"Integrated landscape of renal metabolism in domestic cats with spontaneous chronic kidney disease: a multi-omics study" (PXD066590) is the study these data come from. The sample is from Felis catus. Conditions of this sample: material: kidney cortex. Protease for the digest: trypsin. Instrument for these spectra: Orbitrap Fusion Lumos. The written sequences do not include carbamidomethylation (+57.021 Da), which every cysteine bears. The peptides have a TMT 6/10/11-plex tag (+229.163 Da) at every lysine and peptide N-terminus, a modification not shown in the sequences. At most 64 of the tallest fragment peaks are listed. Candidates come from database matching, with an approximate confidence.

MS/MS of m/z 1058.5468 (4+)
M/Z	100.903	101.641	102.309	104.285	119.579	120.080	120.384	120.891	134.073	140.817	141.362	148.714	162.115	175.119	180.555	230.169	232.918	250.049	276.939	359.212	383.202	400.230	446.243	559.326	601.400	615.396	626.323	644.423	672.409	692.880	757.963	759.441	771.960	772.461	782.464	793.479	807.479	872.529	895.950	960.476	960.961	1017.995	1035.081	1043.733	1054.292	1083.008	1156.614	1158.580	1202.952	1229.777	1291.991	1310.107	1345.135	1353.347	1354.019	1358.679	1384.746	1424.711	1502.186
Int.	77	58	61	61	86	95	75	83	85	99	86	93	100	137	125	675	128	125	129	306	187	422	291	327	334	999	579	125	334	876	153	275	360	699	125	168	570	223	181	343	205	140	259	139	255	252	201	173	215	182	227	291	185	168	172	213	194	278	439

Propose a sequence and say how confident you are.
ESLLSLKPSEAPELDEDEGFSDWSQKPEPQR
Reliability: very high, 99%

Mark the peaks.
| m/z | ion |
|---|---|
| 175.119 | y1 |
| 400.230 | y3 |
| 626.323 | y5 |
| 1384.746 | y9 |
| 692.880 | y9^2 |
| 895.950 | y13^2 |
| 960.476 | y14^2 |
| 1017.995 | y15^2 |
| 1345.135 | y21^2 |
| 359.212 | b1 |
| 446.243 | b2 |
| 559.326 | b3 |
| 672.409 | b4 |
| 759.441 | b5 |
| 872.529 | b6 |
| 1229.777 | b7 |
| 615.396 | b7^2 |
| 771.960 | b10^2 |
| 807.479 | b11^2 |
| 1156.614 | b17^2 |
| 383.202 | y3-NH3 |
| 1054.292 | parent-NH3^4 |
| 120.080 | imm F |
| 230.169 | whole tag |